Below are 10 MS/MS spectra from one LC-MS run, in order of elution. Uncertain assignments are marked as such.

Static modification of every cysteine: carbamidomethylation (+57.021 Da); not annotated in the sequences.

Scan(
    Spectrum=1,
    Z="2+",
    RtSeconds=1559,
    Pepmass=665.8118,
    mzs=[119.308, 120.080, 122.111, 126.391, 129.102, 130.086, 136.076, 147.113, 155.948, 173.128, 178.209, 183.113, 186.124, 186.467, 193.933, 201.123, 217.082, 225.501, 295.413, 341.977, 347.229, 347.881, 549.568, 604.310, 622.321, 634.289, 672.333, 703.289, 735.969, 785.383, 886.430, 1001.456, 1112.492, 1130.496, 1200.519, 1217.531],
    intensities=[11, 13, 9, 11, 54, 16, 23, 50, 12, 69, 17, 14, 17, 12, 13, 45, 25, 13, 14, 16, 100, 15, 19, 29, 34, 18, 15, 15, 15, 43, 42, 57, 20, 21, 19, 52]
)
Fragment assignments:
mz,ion
147.113,y1+ +K
347.229,y3+ +TV
622.321,y5+ +GW[+31.9898]
785.383,y6+ +Y
886.430,y7+ +T
1001.456,y8+ +D
1130.496,y9+ +E
1217.531,y10+ +S
201.123,b2+ +LS
129.102,y1-H2O+
130.086,y1-NH3+
604.310,y5-H2O+
1112.492,y9-H2O+
183.113,b2-H2O+
173.128,a2+
217.082,internal SE
136.076,Imm-Y
Best hit: LSEDTYGW[+31.9898]TVK
Confidence: very likely
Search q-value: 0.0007
Protein: Branched-chain-amino-acid aminotransferase (Fjoh_4770, A5FAK5)
Precursor neutral mass: 1329.609 Da

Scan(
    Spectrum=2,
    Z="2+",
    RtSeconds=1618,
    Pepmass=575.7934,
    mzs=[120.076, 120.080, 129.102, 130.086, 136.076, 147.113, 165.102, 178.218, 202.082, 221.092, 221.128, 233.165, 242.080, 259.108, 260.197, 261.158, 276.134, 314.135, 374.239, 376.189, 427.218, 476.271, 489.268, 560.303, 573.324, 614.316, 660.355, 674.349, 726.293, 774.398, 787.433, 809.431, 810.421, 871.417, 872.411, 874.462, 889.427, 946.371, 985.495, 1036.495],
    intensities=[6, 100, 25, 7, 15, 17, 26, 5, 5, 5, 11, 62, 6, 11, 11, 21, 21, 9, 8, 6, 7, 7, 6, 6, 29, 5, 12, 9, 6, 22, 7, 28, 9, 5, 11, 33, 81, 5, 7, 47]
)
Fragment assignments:
mz,ion
147.113,y1+ +K
260.197,y2+ +I
476.271,y4+ +SE
573.324,y5+ +P
660.355,y6+ +S
774.398,y7+ +N
889.427,y8+ +D
1036.495,y9+ +F
261.158,b2+ +IF
376.189,b3+ +D
129.102,y1-H2O+
130.086,y1-NH3+
871.417,y8-H2O+
233.165,a2+
202.082,internal NS
314.135,internal PSE
427.218,internal PSEI
120.080,Imm-F
Best hit: IFDNSPSEIK as its M+1 isotope
Confidence: near certain
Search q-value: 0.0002
Protein: Phenazine biosynthesis protein PhzF family (Fjoh_2247, A5FHN5)
Precursor neutral mass: 1149.572 Da (M+1 peak)

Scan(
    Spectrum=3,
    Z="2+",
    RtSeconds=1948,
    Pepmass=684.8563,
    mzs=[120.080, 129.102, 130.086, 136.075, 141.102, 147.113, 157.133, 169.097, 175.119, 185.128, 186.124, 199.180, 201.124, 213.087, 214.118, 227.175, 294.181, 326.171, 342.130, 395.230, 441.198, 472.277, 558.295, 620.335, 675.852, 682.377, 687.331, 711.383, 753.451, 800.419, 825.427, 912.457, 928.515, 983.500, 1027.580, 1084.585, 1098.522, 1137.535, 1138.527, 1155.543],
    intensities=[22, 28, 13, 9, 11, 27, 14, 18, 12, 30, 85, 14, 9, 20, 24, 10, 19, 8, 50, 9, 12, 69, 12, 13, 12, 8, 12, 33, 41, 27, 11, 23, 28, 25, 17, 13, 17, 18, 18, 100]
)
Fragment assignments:
mz,ion
147.113,y1+ +K
294.181,y2+ +F
395.230,y3+ +T
558.295,y4+ +Y
687.331,y5+ +E
800.419,y6+ +I
928.515,y7+ +K
1027.580,y8+ +V
213.087,b2+ +[+26.0157]-EG
342.130,b3+ +E
441.198,b4+ +V
682.377,b6+ +KI
129.102,y1-H2O+
130.086,y1-NH3+
675.852,prec-H2O++
120.080,Imm-F
136.075,Imm-Y
Best hit: [+26.0157]-EGEVKIEYTFK
Confidence: likely
Precursor neutral mass: 1367.698 Da

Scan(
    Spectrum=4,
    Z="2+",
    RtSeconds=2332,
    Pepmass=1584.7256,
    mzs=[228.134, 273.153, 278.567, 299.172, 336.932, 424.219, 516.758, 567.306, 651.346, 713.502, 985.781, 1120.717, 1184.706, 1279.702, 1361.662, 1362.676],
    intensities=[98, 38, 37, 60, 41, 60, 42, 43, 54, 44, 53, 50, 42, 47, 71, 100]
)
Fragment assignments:
mz,ion
424.219,y3+ +YNK
651.346,y5+ +VQ
1361.662,y12+
228.134,b2+ +NI
299.172,b3+ +A
1362.676,y12+ iso1
Best hit: NIAISN[+0.9840]GSECGTPQNFNPGDDIVNVQYNK as its M+2 isotope
Confidence: long shot
Other possibilities: NIAISNGSECGTPQNFNPGDDIVN[+0.9840]VQYNK as its M+2 isotope [long shot]; NIAISNGSECGTPQNFN[+0.9840]PGDDIVNVQYNK as its M+2 isotope [long shot]; NIAISNGSECGTPQN[+0.9840]FNPGDDIVNVQYNK as its M+2 isotope [long shot]
Precursor neutral mass: 3167.437 Da (M+2 peak)

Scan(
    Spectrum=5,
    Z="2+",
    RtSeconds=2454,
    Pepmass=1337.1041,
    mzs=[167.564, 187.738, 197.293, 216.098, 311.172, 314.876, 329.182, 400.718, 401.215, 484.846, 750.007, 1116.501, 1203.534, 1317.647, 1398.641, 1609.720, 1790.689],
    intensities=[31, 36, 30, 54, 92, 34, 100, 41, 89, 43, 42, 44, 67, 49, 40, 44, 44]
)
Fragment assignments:
mz,ion
401.215,y3+ +PER
1116.501,y9+
1203.534,y10+ +S
216.098,b2+ +NT
329.182,b3+ +L
311.172,b3-H2O+
1609.720,b14-H2O+
Best hit: NTLLPCSYDEYLSACNQELPER as its M+1 isotope
Confidence: toss-up
Precursor neutral mass: 2672.194 Da (M+1 peak)

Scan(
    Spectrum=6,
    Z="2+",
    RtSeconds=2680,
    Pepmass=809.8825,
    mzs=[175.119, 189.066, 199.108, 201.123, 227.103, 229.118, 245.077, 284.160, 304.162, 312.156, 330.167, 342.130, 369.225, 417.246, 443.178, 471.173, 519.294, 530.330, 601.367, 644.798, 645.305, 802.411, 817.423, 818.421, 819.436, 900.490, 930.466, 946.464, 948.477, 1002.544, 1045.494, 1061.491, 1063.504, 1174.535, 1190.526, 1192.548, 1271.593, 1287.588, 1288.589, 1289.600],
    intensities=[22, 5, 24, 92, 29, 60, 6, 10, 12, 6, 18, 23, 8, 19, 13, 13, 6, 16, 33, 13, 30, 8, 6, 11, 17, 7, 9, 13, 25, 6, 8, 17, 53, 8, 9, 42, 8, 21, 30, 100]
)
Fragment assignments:
mz,ion
175.119,y1+ +R
304.162,y2+ +E
417.246,y3+ +L
530.330,y4+ +L
601.367,y5+ +A
819.436,y6+ +W[+31.9898]
948.477,y7+ +E
1063.504,y8+ +D
1192.548,y9+ +E
1289.600,y10+ +P
645.305,y10++
229.118,b2+ +DL
330.167,b3+ +T
802.411,y6-NH3+
930.466,y7-H2O+
1045.494,y8-H2O+
1174.535,y9-H2O+
1271.593,y10-H2O+
312.156,b3-H2O+
201.123,a2+
199.108,internal TP
227.103,internal PE
245.077,internal ED
342.130,internal PED
443.178,internal TPED
471.173,internal PEDE
Best hit: DLTPEDEW[+31.9898]ALLER
Confidence: very likely
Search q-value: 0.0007
Protein: Deoxyhypusine synthase (Fjoh_2810, A5FG35)
Precursor neutral mass: 1617.750 Da

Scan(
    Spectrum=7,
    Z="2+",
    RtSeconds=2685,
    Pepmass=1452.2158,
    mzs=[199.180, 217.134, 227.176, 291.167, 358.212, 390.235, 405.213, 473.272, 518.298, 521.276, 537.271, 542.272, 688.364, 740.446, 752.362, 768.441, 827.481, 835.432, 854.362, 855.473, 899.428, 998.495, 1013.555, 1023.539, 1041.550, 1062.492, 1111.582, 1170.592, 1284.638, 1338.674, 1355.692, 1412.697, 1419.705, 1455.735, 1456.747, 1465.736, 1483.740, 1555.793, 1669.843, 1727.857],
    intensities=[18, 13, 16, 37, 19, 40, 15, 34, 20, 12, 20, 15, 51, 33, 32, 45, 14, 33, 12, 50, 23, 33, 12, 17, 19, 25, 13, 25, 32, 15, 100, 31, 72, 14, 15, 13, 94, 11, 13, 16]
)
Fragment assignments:
mz,ion
291.167,y3+ +GSK
390.235,y4+ +V
537.271,y5+ +M[+15.9949]
752.362,y7+ +SQ
899.428,y8+ +F
1062.492,y9+ +Y
1419.705,y12+ +PFL
227.176,b2+ +II
768.441,b7+
855.473,b8+ +S
1041.550,b9+ +W
1170.592,b10+ +E
1284.638,b11+ +N
1412.697,b13+ +AG
1483.740,b14+ +A
1727.857,b16+ +PF
473.272,y5-CH4SO+
688.364,y7-CH4SO+
835.432,y8-CH4SO+
998.495,y9-CH4SO+
1111.582,y10-CH4SO+
1355.692,y12-CH4SO+
1023.539,b9-H2O+
1465.736,b14-H2O+
199.180,a2+
740.446,a7+
827.481,a8+
1013.555,a9+
1455.735,a14+
358.212,internal PFL
405.213,internal LGYA
521.276,internal PFLY
1456.747,a14+ iso1
Best hit: IILGYAHSWENAGAPFLYFSQM[+15.9949]VGSK as its M+1 isotope
Confidence: near certain
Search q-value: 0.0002
Protein: Chitinase ChiA (chiA, A5FB63)
Precursor neutral mass: 2902.417 Da (M+1 peak)

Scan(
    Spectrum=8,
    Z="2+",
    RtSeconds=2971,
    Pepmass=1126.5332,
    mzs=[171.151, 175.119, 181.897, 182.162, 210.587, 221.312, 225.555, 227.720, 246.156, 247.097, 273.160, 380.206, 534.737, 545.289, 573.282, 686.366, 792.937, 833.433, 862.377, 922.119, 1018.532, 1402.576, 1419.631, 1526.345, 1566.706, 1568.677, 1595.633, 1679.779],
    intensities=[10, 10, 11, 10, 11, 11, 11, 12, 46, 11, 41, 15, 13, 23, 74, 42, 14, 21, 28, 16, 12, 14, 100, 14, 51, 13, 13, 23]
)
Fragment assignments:
mz,ion
175.119,y1+ +R
246.156,y2+ +A
862.377,y8+
1419.631,y13+
1566.706,y14+ +F
1679.779,y15+ +L
273.160,b2+ +[+26.0157]-VF
573.282,b4+ +YH
686.366,b5+ +L
833.433,b6+ +F
545.289,a4+
Best hit: [+26.0157]-VFYHLFPNAFQPGSEMDAR
Confidence: long shot
Precursor neutral mass: 2251.052 Da

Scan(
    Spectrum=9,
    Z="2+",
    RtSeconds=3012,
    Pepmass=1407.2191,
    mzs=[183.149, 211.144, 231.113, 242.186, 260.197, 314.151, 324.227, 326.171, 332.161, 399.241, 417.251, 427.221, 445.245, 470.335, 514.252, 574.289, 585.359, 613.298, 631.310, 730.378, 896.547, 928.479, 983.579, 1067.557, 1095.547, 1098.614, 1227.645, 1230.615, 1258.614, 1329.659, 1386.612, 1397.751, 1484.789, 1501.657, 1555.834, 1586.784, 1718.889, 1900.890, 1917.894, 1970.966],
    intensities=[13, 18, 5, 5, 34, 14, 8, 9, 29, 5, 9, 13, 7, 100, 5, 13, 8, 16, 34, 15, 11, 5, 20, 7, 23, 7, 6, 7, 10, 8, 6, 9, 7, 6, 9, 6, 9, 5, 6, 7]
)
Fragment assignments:
mz,ion
260.197,y2+ +LK
470.335,y4+ +PI
585.359,y5+ +D
896.547,y8+ +PTL
983.579,y9+ +S
1098.614,y10+ +D
1227.645,y11+ +E
1397.751,y13+ +GI
1484.789,y14+ +S
1555.834,y15+ +A
1718.889,y16+ +Y
928.479,y17++ +H
1970.966,y18+ +D
231.113,b2+ +[+26.0157]-FG
332.161,b3+ +T
445.245,b4+ +L
574.289,b5+ +E
631.310,b6+ +G
730.378,b7+ +V
1095.547,b10+ +LDH
1258.614,b11+ +Y
1329.659,b12+ +A
1586.784,b15+ +SGI
1917.894,b18+ +EDS
242.186,y2-H2O+
314.151,b3-H2O+
613.298,b6-H2O+
417.251,a4+
1067.557,a10+
1230.615,a11+
183.149,internal PI-CO
211.144,internal PI
324.227,internal PIL
326.171,internal LDP
427.221,internal PTLD
Best hit: [+26.0157]-FGTLEGVLDHYASGIEDSPTLDPILK
Confidence: very likely
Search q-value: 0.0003
Protein: Cytochrome-c peroxidase (Fjoh_5007, A5F9V9)
Precursor neutral mass: 2812.424 Da

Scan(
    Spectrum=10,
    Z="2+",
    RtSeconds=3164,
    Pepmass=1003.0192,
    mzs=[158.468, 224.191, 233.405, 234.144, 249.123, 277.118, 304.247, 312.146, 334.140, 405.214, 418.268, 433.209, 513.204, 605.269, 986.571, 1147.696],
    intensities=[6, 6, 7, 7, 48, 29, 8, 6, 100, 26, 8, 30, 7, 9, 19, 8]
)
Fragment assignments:
mz,ion
234.144,y2+ +SK
418.268,y4+ +AI
986.571,y9+
277.118,b2+ +[+26.0157]-SY
334.140,b3+ +G
433.209,b4+ +V
249.123,a2+
405.214,a4+
Best hit: [+26.0157]-SYGVLGDTAEPLLNMAISK
Confidence: toss-up
Precursor neutral mass: 2004.024 Da

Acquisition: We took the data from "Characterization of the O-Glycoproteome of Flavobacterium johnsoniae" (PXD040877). Species: Flavobacterium johnsoniae UW101. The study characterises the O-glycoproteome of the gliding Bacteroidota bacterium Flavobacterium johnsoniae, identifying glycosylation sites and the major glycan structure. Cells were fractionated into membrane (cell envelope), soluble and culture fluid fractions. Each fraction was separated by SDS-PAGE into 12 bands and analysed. Cells fractionated into membrane, soluble and culture fluid; SDS-PAGE, 12 gel bands excised, in-gel trypsin digestion; label-free LC-MS/MS on Orbitrap Fusion Lumos. Experimental condition: strain: UW101; extract: SDS-PAGE gel bands, trypsin digest. Digestion was done with trypsin. The instrument used was Orbitrap Fusion Lumos.